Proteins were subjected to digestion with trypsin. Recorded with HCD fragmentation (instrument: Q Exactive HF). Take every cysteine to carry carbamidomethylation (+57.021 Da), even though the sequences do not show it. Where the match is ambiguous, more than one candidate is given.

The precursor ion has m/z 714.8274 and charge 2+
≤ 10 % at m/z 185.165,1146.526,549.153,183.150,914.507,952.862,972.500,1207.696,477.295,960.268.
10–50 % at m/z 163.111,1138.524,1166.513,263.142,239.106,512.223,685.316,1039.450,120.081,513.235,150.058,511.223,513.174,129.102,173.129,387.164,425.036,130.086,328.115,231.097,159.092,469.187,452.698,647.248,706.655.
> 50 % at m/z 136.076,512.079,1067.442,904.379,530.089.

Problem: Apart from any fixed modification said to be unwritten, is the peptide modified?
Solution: No modifications to list.

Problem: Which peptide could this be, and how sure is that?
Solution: RDDMESLGYVLM
Conf.: 99%

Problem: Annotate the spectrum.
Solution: 136.08 is immonium Y, 1067.44 is b_9, 904.38 is b_8, 1138.52 is a_10, 1166.51 is b_10, 263.14 is y_2, 1039.45 is a_9, 150.06 is y_1, 387.16 is b_3, 452.70 is b_8++, 647.25 is b_5

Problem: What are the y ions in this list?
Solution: y1 and y2.